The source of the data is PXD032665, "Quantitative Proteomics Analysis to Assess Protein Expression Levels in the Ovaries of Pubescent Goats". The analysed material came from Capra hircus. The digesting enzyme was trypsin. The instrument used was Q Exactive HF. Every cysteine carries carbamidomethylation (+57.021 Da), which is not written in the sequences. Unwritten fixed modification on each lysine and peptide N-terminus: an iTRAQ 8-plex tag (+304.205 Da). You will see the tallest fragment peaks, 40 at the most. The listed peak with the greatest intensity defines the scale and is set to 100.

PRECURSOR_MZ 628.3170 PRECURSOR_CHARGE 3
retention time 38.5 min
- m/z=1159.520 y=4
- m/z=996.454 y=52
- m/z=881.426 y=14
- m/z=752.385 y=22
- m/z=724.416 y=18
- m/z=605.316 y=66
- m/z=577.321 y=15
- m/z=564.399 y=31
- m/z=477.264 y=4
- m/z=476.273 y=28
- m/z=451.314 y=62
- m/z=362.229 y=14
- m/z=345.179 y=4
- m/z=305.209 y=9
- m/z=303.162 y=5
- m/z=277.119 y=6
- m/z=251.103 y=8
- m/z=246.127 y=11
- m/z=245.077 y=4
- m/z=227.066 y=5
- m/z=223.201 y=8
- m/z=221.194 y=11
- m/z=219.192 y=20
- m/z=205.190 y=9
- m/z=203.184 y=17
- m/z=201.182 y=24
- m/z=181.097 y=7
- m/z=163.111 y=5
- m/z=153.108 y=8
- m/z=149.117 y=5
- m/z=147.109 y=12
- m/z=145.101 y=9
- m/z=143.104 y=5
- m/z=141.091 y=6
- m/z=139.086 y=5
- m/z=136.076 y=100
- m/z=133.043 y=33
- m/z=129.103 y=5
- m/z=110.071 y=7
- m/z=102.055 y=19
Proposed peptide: GNEFEDYCLK
Estimated confidence: 0.99
Also possible: -
PTMs: only the fixed ones | Precursor error: -5.3 ppm | Backbone bonds with an ion: 9 of 9 | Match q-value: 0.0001 | Source protein: Probable ATP-dependent RNA helicase DDX6 (DDX6, A0A452G600) | Position in protein: 95-104 | Organism: Capra hircus | Precursor neutral mass: 1881.929 Da
Peak labels: E immonium at 102.055, C(cam) immonium at 133.043, Y immonium at 136.076, internal ED-H2O at 227.066, internal ED at 245.077, internal EF at 277.119, cleaved tag at 305.209, b(1) at 362.229, y(1) at 451.314, b(2) at 476.273, y(2) at 564.399, a(3) at 577.321, b(3) at 605.316, b(4) at 752.385, b(5) at 881.426, b(6) at 996.454, b(7) at 1159.520